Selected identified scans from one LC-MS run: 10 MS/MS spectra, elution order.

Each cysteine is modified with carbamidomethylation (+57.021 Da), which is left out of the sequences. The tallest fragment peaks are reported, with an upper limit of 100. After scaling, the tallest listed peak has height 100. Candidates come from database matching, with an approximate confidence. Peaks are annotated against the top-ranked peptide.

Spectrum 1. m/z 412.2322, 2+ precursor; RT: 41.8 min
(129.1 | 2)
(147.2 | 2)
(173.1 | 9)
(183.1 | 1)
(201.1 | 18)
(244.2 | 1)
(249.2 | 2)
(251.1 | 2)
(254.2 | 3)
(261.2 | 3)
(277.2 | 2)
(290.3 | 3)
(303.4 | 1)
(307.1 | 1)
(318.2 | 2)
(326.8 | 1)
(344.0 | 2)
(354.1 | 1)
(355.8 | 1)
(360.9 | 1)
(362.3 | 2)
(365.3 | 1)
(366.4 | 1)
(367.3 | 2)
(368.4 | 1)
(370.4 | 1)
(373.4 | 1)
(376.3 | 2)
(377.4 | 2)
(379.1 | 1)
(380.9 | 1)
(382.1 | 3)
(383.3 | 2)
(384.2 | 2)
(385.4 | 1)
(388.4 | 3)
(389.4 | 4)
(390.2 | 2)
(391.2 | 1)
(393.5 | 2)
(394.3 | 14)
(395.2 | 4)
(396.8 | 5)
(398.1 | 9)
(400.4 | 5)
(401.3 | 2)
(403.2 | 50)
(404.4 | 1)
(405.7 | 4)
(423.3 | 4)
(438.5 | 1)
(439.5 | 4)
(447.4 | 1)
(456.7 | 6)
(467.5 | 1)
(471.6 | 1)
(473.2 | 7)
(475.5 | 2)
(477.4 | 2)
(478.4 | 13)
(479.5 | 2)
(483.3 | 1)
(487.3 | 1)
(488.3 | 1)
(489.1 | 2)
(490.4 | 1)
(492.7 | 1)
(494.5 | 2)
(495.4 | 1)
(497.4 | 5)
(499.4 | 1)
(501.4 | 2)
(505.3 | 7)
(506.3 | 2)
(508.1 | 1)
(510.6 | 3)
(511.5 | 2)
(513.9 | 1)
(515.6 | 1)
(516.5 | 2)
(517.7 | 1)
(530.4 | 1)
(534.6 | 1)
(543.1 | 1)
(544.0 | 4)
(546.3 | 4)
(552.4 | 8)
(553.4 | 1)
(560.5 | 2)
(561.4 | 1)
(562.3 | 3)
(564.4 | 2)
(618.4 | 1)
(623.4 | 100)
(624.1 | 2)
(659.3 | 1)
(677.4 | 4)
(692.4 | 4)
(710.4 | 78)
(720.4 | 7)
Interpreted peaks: 147.2 -> y1, 423.3 -> y3, 552.4 -> y4, 623.4 -> y5, 710.4 -> y6, 201.1 -> b2, 401.3 -> b4, 677.4 -> b6, 692.4 -> y6-H2O, 254.2 -> b3-H2O, 546.3 -> b5-H2O, 173.1 -> a2, 403.2 -> prec-H2O++, 553.4 -> y4 isotope
Proposed peptides:
1. ISAEYIK (prob. 0.99)
From protein: Uncharacterized protein (NWMN_0860, A0A0H3K7T7)
Taxon: Staphylococcus aureus

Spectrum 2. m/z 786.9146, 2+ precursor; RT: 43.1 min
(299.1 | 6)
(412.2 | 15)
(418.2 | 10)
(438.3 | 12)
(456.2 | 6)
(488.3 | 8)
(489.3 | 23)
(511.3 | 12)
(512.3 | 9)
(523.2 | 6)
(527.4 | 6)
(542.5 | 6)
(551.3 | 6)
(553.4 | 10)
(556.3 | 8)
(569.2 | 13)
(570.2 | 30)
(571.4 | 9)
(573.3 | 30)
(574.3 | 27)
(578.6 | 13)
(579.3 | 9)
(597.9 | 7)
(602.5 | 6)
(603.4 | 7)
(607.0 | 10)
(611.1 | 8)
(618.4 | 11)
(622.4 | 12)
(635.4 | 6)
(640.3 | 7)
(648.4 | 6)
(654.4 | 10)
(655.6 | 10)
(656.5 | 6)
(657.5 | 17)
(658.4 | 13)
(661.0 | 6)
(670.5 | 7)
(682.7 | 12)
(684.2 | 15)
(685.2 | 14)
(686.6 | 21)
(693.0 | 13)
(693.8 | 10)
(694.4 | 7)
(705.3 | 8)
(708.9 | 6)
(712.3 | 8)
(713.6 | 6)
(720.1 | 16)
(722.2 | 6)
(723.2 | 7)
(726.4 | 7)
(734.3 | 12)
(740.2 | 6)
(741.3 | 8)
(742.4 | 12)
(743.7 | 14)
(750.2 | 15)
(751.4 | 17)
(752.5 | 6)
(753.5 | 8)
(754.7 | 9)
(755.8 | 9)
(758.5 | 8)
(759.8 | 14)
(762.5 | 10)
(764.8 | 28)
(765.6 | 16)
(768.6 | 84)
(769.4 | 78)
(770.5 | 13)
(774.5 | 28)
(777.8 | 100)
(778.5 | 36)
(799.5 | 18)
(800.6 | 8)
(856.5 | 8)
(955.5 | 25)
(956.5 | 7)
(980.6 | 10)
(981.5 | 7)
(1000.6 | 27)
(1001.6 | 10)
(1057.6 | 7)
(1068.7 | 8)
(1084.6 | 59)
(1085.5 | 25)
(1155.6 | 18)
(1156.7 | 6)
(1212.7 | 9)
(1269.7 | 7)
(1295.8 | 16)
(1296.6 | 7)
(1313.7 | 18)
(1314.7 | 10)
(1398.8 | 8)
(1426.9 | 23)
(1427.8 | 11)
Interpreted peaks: 418.2 -> y4, 489.3 -> y5, 618.4 -> y6, 774.5 -> y8, 1000.6 -> y10, 743.7 -> y14++, 573.3 -> b5, 670.5 -> b6, 799.5 -> b7, 856.5 -> b8, 955.5 -> b9, 1084.6 -> b10, 1155.6 -> b11, 1212.7 -> b12, 1313.7 -> b13, 1426.9 -> b14, 556.3 -> b5-NH3, 1295.8 -> b13-H2O, 1398.8 -> a14, 777.8 -> prec-H2O++, 800.6 -> b7 isotope, 956.5 -> b9 isotope, 1001.6 -> y10 isotope, 1085.5 -> b10 isotope, 1314.7 -> b13 isotope, 1427.8 -> b14 isotope
Proposed peptides:
1. SVTERPEGVEAGTLK (prob. 0.99)
From protein: UDP-N-acetylglucosamine 2-epimerase (non-hydrolyzing) (mnaA, A0A0H3KHZ3)
Taxon: Staphylococcus aureus

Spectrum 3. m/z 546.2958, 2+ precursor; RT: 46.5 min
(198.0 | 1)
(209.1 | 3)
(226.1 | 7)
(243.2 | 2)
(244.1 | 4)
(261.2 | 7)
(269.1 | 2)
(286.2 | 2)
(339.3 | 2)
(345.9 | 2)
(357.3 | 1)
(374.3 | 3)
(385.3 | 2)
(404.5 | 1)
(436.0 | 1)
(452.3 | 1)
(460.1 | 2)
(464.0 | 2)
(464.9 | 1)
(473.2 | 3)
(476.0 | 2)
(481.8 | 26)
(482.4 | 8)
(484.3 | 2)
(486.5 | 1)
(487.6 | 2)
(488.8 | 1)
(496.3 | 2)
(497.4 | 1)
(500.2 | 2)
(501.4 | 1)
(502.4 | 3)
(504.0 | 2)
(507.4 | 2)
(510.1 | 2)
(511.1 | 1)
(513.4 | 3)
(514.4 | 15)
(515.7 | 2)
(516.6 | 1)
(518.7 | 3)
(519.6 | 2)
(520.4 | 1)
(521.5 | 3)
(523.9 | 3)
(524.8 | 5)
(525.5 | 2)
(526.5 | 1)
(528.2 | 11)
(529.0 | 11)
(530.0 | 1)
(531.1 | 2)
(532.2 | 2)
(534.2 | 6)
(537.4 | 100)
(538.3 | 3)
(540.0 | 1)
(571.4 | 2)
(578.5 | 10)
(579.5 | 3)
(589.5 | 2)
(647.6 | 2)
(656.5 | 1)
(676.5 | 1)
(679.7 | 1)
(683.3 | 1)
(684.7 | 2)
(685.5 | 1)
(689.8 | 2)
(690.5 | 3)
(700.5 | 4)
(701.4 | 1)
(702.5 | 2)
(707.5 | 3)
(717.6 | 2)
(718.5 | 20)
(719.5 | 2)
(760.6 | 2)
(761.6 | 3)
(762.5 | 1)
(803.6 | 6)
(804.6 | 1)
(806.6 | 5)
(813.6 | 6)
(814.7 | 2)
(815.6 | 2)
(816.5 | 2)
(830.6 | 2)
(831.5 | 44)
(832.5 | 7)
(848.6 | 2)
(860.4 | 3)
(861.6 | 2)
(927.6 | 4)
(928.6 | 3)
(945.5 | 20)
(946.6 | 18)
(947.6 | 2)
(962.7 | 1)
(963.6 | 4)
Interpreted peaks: 374.3 -> y3, 521.5 -> y4, 578.5 -> y5, 707.5 -> y6, 806.6 -> y7, 481.8 -> y8++, 514.4 -> b4, 718.5 -> b6, 831.5 -> b7, 945.5 -> b8, 244.1 -> y2-NH3, 269.1 -> b2-NH3, 700.5 -> b6-H2O, 927.6 -> b8-H2O, 803.6 -> a7, 537.4 -> prec-H2O++, 579.5 -> y5 isotope, 719.5 -> b6 isotope, 832.5 -> b7 isotope
Proposed peptides:
1. ERVEGFLNK (prob. 0.99)
From protein: Uncharacterized protein (NWMN_1631, A0A0H3KH29)
Taxon: Staphylococcus aureus

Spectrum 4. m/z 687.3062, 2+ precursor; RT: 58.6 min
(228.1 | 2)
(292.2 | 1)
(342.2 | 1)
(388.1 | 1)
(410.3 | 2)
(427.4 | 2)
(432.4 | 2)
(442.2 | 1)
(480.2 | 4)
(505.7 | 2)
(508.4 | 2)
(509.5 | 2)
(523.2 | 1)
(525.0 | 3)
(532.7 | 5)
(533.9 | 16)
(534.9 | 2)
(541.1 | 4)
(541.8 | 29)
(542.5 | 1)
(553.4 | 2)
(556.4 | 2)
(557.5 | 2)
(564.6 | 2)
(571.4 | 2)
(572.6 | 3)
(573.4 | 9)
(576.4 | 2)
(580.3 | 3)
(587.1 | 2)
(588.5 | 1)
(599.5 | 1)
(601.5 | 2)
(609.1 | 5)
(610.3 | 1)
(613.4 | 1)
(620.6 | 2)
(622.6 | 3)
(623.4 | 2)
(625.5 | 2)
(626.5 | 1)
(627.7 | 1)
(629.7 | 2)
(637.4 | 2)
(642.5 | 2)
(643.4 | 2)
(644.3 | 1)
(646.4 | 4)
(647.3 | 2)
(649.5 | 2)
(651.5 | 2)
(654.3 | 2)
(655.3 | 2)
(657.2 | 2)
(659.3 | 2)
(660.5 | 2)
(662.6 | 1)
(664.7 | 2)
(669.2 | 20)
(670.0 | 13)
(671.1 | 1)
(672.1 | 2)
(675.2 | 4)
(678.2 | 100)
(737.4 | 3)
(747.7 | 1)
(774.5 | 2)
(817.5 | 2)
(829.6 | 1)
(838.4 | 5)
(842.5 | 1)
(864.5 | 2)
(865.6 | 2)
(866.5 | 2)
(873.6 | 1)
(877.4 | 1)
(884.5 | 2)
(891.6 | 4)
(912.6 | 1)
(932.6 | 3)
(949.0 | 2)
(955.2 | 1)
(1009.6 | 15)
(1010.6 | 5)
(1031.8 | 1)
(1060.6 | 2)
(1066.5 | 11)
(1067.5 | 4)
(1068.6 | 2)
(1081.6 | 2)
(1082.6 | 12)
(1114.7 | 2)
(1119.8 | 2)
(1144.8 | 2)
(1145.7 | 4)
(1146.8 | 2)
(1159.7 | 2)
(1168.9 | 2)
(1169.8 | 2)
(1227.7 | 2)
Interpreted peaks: 480.2 -> y4, 838.4 -> y7, 1082.6 -> y9, 541.8 -> y9++, 637.4 -> b5, 678.2 -> prec-H2O++
Proposed peptides:
1. QYPM(ox)TQEGFEK (prob. 0.98)
From protein: Transcription elongation factor GreA (greA, A6QHF1)
Taxon: Staphylococcus aureus

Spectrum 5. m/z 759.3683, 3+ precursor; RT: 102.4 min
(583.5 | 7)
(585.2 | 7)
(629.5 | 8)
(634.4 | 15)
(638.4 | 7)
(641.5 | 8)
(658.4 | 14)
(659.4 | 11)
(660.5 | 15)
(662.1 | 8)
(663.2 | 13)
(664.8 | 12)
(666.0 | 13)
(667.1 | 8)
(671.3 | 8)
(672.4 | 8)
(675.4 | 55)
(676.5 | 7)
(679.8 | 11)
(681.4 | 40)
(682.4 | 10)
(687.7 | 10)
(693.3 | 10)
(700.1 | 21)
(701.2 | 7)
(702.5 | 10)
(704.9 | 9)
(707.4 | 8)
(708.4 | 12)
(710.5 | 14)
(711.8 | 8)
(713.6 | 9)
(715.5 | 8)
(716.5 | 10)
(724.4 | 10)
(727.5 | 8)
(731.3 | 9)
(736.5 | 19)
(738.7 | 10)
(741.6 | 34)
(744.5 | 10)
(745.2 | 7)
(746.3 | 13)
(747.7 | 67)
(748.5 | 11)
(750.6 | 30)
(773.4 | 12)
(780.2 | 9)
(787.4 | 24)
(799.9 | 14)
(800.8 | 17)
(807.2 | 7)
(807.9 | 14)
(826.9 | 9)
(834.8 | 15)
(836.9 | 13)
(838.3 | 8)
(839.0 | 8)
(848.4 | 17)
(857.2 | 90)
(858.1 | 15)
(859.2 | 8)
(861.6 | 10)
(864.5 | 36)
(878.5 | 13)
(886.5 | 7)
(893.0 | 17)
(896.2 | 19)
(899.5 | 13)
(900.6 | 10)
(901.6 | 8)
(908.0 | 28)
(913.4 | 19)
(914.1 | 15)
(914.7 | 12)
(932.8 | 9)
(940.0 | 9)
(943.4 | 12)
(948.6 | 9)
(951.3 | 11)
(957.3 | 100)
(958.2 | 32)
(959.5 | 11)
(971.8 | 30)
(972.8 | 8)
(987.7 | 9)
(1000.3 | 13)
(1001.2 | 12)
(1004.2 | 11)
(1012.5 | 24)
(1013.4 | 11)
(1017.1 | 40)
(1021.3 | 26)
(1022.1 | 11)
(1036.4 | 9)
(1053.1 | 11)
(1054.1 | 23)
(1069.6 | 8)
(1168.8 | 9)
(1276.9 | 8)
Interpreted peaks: 787.4 -> y7, 583.5 -> b6, 943.4 -> b9, 638.4 -> b12++, 1017.1 -> b19++, 629.5 -> b12-H2O++
Proposed peptides:
1. LGANNLVCTMNSTIEEGEVPK (prob. 0.90)
From protein: Peptidase M20/M25/M40 family protein (NWMN_1418, A0A0H3K8A2)
Taxon: Staphylococcus aureus

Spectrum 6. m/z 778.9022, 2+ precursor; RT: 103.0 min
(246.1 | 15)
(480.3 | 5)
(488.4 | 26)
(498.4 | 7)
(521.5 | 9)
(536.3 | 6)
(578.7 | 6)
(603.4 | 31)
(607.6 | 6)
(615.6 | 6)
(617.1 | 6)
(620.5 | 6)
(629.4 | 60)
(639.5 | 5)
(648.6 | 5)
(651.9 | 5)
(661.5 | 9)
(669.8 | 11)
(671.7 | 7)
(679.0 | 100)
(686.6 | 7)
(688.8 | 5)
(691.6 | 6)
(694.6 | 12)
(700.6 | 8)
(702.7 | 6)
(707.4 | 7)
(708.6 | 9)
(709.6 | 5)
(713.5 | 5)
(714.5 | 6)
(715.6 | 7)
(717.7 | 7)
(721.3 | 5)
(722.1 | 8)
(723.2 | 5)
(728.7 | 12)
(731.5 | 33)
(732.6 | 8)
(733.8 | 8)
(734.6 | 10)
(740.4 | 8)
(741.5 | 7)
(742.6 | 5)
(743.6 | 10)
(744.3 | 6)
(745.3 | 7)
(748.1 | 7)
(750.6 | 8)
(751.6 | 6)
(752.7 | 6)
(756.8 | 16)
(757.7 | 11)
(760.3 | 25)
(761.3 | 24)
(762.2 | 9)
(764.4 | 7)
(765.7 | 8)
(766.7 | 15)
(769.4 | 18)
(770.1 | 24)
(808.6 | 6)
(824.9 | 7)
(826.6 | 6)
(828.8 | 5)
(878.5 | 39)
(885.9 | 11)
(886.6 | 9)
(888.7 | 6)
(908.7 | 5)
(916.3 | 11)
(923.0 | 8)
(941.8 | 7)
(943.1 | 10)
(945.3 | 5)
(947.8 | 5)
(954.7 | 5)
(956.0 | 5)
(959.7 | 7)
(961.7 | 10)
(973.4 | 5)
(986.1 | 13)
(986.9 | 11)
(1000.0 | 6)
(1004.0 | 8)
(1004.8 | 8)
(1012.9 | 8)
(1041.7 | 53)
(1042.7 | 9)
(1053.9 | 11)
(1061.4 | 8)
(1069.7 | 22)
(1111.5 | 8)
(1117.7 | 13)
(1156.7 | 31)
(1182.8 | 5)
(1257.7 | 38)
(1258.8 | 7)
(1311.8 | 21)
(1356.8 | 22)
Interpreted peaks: 246.1 -> y2, 488.4 -> y4, 603.4 -> y5, 731.5 -> y6, 878.5 -> y7, 1041.7 -> y8, 521.5 -> y8++, 1156.7 -> y9, 1257.7 -> y10, 629.4 -> y10++, 1356.8 -> y11, 679.0 -> y11++, 728.7 -> y12++, 826.6 -> b7, 954.7 -> b8, 1069.7 -> b9, 1182.8 -> b10, 1311.8 -> b11, 713.5 -> y6-H2O, 714.5 -> y6-NH3, 498.4 -> b5-H2O, 661.5 -> b6-H2O, 808.6 -> b7-H2O, 770.1 -> prec-H2O++, 732.6 -> y6 isotope, 1042.7 -> y8 isotope, 1258.8 -> y10 isotope
Proposed peptides:
1. TVVTDYFKDIEAR (prob. 0.99)
From protein: Pseudouridine synthase (rluB, A0A0H3K887)
Taxon: Staphylococcus aureus

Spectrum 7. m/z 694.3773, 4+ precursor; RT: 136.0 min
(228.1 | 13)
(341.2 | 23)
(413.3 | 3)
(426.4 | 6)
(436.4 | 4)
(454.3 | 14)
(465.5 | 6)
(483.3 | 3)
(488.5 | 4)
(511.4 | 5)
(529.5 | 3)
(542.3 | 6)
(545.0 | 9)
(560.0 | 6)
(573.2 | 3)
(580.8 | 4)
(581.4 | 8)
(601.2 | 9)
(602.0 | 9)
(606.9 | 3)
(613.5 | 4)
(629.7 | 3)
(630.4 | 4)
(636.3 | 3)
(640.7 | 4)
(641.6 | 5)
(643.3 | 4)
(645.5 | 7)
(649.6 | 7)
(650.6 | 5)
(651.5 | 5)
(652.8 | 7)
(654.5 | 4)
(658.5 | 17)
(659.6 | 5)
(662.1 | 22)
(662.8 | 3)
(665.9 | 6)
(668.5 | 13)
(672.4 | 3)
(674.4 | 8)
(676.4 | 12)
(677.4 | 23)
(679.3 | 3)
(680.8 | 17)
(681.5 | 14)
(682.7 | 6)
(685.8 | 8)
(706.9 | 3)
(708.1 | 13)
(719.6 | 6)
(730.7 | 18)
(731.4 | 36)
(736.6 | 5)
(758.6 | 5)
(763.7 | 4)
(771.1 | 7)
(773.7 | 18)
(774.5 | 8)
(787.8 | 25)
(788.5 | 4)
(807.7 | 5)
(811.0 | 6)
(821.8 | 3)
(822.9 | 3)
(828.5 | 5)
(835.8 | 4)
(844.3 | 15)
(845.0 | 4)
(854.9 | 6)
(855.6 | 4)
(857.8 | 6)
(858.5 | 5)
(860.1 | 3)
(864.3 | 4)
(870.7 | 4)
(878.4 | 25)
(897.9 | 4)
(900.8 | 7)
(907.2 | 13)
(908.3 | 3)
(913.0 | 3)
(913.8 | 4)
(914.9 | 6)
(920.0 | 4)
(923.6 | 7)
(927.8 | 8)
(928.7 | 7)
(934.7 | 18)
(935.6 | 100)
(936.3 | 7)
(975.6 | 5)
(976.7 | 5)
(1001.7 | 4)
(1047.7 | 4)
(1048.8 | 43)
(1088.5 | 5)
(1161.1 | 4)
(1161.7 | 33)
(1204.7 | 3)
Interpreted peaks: 676.4 -> y6, 680.8 -> y12++, 454.3 -> y12+++, 730.7 -> y13++, 787.8 -> y14++, 844.3 -> y15++, 935.6 -> y17++, 975.6 -> b8, 1088.5 -> b9, 545.0 -> b9++, 708.1 -> b12++, 228.1 -> a2, 658.5 -> b11++ or y6-H2O
Proposed peptides:
1. RVNELYEALLNVGCITRPFPTGVR (prob. 0.90)
From protein: Histidinol-phosphate aminotransferase (hisC, A6QF32)
Taxon: Staphylococcus aureus

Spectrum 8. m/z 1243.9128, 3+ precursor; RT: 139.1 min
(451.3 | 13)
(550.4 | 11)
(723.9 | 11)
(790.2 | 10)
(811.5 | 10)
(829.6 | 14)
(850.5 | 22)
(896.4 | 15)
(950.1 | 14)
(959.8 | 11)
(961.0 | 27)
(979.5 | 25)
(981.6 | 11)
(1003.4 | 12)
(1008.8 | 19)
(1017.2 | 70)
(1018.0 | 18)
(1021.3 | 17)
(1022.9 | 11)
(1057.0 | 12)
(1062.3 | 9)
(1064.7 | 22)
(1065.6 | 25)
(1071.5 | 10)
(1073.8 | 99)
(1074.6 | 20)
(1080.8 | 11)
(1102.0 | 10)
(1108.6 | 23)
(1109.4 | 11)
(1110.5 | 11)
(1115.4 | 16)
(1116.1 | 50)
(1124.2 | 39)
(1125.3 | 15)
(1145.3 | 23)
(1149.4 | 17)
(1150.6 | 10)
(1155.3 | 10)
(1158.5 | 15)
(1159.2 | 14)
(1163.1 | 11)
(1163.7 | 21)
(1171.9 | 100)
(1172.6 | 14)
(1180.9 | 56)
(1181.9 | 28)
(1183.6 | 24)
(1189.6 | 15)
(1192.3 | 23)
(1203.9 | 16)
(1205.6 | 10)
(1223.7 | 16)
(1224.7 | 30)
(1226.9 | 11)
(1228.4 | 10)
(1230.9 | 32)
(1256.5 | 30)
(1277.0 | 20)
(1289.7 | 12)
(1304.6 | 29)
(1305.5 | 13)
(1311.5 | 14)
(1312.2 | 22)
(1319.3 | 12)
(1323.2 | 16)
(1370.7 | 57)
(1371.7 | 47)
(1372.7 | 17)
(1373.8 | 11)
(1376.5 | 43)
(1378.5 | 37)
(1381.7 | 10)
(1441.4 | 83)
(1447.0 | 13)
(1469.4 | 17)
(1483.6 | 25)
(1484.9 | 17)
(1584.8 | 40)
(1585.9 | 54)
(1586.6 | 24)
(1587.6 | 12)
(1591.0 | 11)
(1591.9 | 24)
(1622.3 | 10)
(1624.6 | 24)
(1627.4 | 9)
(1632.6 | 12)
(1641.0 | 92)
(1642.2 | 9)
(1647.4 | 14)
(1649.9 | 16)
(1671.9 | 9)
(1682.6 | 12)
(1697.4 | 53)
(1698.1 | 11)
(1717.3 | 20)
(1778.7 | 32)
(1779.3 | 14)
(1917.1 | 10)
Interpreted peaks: 451.3 -> y3, 550.4 -> y4, 850.5 -> y7, 979.5 -> y8, 1108.6 -> y9, 1223.7 -> y10, 1370.7 -> y11, 1483.6 -> y12, 1584.8 -> y13, 1624.6 -> y27++, 1062.3 -> b9, 1304.6 -> b11, 1017.2 -> b17++, 1073.8 -> b18++, 1124.2 -> b19++, 1180.9 -> b20++, 1311.5 -> b22++, 1376.5 -> b23++, 1469.4 -> b25++, 1591.0 -> b27++, 1778.7 -> b30++, 1205.6 -> y10-H2O, 1109.4 -> y9 isotope, 1305.5 -> b11 isotope, 1371.7 -> y11 isotope
Proposed peptides:
1. TEHNHDSQLEINNEEELLTLFDEEGNEVLYR (prob. 0.99)
From protein: UPF0473 protein NWMN_1516 (NWMN_1516, A6QHF6)
Taxon: Staphylococcus aureus

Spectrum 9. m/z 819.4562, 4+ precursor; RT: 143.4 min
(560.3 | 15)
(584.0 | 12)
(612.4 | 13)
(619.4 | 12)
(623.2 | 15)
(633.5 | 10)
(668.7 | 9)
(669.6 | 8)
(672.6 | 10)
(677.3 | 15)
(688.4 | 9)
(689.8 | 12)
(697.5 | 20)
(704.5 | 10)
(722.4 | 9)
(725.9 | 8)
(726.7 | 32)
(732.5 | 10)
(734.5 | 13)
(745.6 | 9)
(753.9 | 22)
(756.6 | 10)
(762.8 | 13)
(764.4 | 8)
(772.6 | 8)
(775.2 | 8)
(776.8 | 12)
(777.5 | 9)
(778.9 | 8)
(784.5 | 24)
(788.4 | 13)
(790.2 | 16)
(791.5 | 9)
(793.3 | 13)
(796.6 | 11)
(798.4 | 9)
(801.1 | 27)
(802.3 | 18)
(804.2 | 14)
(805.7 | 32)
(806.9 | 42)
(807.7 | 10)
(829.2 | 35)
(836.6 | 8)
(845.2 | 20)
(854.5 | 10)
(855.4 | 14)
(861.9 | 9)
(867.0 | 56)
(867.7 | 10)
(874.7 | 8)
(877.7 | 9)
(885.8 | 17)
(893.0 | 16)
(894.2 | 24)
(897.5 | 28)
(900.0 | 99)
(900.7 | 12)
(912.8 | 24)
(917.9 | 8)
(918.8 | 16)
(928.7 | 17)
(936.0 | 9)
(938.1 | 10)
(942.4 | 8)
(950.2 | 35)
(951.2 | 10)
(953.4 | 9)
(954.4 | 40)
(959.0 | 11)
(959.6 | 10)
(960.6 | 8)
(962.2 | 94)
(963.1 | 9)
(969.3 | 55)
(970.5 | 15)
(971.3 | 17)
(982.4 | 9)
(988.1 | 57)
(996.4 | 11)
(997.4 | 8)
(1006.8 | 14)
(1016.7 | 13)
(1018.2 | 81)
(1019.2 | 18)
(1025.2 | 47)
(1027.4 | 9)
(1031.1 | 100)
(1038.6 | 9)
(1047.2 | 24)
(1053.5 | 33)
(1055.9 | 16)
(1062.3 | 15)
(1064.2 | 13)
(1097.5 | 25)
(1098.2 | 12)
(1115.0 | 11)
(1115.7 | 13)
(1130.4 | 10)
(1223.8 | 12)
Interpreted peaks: 805.7 -> y17++, 969.3 -> y20++, 1062.3 -> y22++, 829.2 -> y25+++, 867.0 -> y26+++, 900.0 -> y27+++, 954.4 -> y28+++, 988.1 -> y29+++, 1031.1 -> y30+++, 677.3 -> b6, 861.9 -> b16++, 772.6 -> b7-H2O, 726.7 -> b13++ or y15++, 912.8 -> y19++ or b17++
Proposed peptides:
1. AIETYVLPQHSVIDVGTGSGILSIASHLIGVK (prob. 0.99)
From protein: Ribosomal protein L11 methyltransferase (prmA, A6QHC1)
Taxon: Staphylococcus aureus

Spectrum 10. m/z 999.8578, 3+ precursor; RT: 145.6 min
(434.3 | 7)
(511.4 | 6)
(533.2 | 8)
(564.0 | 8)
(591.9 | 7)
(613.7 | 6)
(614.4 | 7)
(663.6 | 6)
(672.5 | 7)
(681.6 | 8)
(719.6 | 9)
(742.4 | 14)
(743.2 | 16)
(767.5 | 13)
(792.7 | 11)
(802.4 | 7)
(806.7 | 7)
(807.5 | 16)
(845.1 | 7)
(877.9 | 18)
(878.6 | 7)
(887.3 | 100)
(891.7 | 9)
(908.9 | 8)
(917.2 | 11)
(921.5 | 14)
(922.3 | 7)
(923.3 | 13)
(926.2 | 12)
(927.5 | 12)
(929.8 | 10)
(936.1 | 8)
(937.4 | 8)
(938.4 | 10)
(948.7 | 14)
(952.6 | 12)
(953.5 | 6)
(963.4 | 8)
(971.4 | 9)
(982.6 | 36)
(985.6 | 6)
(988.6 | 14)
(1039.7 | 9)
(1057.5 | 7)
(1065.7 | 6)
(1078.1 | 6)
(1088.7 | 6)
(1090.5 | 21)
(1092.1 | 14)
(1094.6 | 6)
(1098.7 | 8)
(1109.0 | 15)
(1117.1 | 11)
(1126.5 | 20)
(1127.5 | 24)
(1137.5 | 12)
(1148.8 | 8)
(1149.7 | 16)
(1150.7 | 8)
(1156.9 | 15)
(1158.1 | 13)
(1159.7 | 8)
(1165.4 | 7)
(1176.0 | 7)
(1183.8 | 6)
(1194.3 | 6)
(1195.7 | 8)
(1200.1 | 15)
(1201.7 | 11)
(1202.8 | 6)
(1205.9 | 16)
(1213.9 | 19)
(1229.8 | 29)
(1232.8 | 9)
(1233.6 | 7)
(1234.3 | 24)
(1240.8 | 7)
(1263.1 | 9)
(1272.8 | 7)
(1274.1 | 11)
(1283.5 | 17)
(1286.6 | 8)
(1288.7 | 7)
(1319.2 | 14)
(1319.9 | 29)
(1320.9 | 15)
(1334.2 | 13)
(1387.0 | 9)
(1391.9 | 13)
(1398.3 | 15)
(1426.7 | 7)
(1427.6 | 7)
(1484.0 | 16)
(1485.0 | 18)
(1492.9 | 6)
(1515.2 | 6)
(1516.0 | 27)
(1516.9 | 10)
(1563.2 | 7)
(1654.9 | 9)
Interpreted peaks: 434.3 -> y4, 533.2 -> y5, 767.5 -> y7, 952.6 -> y9, 1039.7 -> y10, 1126.5 -> y11, 564.0 -> y11++, 742.4 -> y14++, 672.5 -> b6, 1088.7 -> b10, 1201.7 -> b11, 1272.8 -> b12, 1159.7 -> b22++, 1183.8 -> b11-H2O, 927.5 -> b17-H2O++, 953.5 -> y9 isotope, 1202.8 -> b11 isotope
Proposed peptides:
1. DKTLLTEGMVLAIEPFISSNASFVTEGK (prob. 0.99)
From protein: Methionine aminopeptidase (map, P0A078)
Taxon: Staphylococcus aureus

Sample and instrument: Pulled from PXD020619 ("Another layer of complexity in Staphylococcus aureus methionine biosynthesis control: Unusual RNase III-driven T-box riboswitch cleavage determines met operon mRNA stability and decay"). organism=Staphylococcus aureus subsp. aureus str. Newman. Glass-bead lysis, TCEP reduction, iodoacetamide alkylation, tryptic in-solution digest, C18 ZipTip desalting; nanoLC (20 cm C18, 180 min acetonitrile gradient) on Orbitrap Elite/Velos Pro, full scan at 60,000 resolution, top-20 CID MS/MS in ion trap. Digested with trypsin. Fragmentation used: CID. Low-resolution MS/MS; allow 0.5 m/z on fragment masses.